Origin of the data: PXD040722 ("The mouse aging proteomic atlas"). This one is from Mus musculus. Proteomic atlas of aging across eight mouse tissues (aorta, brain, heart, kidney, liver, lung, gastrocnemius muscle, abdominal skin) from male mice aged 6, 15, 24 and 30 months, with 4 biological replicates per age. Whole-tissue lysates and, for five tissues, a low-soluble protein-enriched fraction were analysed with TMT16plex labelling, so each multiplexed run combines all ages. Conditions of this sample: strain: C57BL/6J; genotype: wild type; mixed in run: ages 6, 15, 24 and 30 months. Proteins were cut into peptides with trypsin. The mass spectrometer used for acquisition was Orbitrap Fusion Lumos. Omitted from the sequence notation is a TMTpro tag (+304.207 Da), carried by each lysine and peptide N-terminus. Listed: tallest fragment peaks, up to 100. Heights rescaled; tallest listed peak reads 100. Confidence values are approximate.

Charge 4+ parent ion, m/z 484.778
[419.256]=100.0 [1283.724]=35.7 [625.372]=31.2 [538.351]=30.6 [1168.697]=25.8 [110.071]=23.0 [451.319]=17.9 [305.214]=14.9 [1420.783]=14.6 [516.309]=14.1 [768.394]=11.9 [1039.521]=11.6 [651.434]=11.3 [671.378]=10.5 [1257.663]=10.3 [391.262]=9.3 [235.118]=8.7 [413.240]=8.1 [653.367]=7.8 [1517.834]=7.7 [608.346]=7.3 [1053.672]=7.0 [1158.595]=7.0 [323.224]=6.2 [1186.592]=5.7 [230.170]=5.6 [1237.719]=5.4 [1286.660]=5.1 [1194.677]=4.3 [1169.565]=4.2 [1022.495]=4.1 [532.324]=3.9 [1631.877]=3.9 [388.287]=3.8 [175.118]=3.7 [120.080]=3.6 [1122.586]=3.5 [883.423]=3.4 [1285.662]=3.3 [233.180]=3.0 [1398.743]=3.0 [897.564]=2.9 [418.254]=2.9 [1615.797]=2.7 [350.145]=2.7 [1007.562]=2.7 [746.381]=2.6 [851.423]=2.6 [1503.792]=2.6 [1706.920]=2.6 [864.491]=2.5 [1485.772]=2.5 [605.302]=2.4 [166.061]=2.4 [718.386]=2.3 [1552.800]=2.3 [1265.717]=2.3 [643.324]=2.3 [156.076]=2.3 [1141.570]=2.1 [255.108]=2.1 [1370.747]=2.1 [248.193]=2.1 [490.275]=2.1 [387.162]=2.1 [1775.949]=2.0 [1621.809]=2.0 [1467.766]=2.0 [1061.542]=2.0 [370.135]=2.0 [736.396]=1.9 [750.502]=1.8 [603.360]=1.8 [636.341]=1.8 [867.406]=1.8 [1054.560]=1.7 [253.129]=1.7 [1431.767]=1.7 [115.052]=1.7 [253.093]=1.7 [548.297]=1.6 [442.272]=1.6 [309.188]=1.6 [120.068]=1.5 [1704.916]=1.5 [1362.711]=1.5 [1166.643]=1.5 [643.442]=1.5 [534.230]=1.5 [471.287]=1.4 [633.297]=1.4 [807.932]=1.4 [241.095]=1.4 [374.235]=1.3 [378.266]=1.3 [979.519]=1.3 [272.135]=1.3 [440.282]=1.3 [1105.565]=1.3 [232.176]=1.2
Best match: NPHN(+0.98)DRFVLSK
Conf.: near certain, 99%
Modified residues: deamidation on N4
Chemical formula: C74[13C]14H140N20[15N]4O24
Theoretical neutral mass: 1935.0823 Da
Matched intensity: 74%
Backbone bonds with an ion: 10 of 10
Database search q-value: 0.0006
Protein: Transketolase (Tkt, P40142)
Residues: 65-75
Organism: Mus musculus
Precursor neutral mass: 1935.083 Da
Order not fixed by the main ion series: none
Fragment assignments: 451.319 -> y1+ | 538.351 -> y2+ | 651.434 -> y3+ | 750.502 -> y4+ | 897.564 -> y5+ | 1053.672 -> y6+ | 1168.697 -> y7+ | 1283.724 -> y8+ | 1420.783 -> y9+ | 1517.834 -> y10+ | 419.256 -> b1+ | 516.309 -> b2+ | 653.367 -> b3+ | 768.394 -> b4+ | 883.423 -> b5+ | 1039.521 -> b6+ | 1186.592 -> b7+ | 1285.662 -> b8+ | 1398.743 -> b9+ | 1485.772 -> b10+ | 440.282 -> y5-H2O++ | 1265.717 -> y8-H2O+ | 636.341 -> b3-NH3+ | 1022.495 -> b6-NH3+ | 1169.565 -> b7-NH3+ | 1467.766 -> b10-H2O+ | 391.262 -> a1+ | 625.372 -> a3+ | 1158.595 -> a7+ | 1257.663 -> a8+ | 1370.747 -> a9+ | 235.118 -> internal PH | 253.093 -> internal HN(+0.98) | 272.135 -> internal DR | 350.145 -> internal PHN(+0.98) | 387.162 -> internal N(+0.98)DR | 534.230 -> internal N(+0.98)DRF | 110.071 -> imm H | 120.080 -> imm F | 305.214 -> cleaved tag | 1286.660 -> b8+ 13C